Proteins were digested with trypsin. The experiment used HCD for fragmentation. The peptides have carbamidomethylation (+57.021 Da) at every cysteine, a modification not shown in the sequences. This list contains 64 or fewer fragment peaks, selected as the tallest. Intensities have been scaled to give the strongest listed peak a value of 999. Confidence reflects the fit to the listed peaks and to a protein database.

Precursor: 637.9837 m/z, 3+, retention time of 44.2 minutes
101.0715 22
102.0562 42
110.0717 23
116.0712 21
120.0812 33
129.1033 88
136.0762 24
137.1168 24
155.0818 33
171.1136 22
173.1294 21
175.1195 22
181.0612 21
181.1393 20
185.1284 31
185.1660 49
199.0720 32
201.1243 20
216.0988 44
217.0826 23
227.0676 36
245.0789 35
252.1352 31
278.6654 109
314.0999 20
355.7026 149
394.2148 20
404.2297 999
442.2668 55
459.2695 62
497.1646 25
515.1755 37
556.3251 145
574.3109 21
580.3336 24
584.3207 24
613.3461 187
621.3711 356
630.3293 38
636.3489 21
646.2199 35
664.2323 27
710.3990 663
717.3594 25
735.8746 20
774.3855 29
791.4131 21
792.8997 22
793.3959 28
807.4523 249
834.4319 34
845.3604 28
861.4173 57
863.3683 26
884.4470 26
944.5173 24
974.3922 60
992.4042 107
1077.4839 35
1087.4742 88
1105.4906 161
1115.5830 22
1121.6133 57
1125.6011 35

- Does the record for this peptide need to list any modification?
  No reportable modification.

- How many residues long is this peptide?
  20 residues in total.

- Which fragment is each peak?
  y1 at 175.12 | y5 at 459.27 | y6 at 556.33 | y6(2+) at 278.67 | y7 at 613.35 | y8 at 710.40 | y8(2+) at 355.70 | y9 at 807.45 | y9(2+) at 404.23 | y18(2+) at 834.43 | b2 at 245.08 | b7 at 664.23 | b9 at 863.37 | b10 at 992.40 | b11 at 1105.49 | b2-H2O at 227.07 | b3-H2O at 314.10 | b6-H2O at 515.18 | b7-H2O at 646.22 | b10-H2O at 974.39 | b11-H2O at 1087.47 | a1 at 102.06 | a2 at 217.08 | internal-PG at 155.08 | internal-AV at 171.11 | internal-PPG at 252.14 | internal-KAEL at 442.27

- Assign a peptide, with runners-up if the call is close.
  EDSGSGMKAELPPGPGAVGR
Confidence in the match: 99%
Runners-up: none in contention